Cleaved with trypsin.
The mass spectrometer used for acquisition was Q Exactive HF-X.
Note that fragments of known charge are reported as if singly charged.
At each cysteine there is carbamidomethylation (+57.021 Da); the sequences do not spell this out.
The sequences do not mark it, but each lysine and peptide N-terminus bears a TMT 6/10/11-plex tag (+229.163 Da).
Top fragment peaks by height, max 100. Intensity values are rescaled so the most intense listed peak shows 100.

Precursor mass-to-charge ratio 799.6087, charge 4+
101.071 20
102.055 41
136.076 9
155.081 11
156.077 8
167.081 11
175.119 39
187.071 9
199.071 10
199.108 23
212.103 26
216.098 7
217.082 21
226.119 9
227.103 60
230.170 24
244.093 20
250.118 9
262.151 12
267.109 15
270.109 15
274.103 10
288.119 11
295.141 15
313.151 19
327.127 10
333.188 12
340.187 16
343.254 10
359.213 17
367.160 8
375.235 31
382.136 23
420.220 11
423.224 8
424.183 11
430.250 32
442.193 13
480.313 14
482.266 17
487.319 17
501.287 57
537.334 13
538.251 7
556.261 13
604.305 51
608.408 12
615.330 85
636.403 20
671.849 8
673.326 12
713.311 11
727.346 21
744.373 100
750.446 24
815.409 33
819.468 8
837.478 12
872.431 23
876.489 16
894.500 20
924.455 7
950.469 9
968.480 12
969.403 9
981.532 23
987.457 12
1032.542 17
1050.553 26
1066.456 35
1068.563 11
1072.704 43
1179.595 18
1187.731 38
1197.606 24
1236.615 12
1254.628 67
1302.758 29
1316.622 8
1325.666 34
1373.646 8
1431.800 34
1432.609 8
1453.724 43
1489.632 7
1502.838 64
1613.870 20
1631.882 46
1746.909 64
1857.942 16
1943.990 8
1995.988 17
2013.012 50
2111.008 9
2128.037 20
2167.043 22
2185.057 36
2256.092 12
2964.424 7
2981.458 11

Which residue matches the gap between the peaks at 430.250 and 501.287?
Measured gap 71.037 versus residue mass 71.037: a match to alanine (A).

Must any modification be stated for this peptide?
Yes. To be listed: phosphorylation on S9 and phosphorylation on S10.

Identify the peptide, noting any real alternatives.
EAANEAGDS(ph)S(ph)QDEAEDDVKQITVR
Certainty: very strong
Also possible: none

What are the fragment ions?
ion	m/z
y1	175.119
y3	375.235
y6²⁺	487.319
y7	1072.704
y8	1187.731
y9	1302.758
y10	1431.800
y11	1502.838
y12	1631.882
y13	1746.909
b1	359.213
b2	430.250
b3	501.287
b4	615.330
b5	744.373
b6	815.409
b7	872.431
b8	987.457
y12-H2O	1613.870
y14-NH3	1857.942
y15-H3PO4	1943.990
b5-NH3	727.346
int. AGD	244.093
imm. Q	101.071
imm. E	102.055
intact tag	230.170

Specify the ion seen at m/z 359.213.
At m/z 359.213 the ion is b1, which denotes the first residue (E), charge 1+.

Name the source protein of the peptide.
DNA-directed RNA polymerase III subunit RPC5 (POLR3E, Q9NVU0), residues 153 to 176.

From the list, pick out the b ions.
b1, b2, b3, b4, b5, b6, b7 and b8.

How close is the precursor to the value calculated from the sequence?
The theoretical m/z is 799.6088, which gives an error of -0.1 ppm.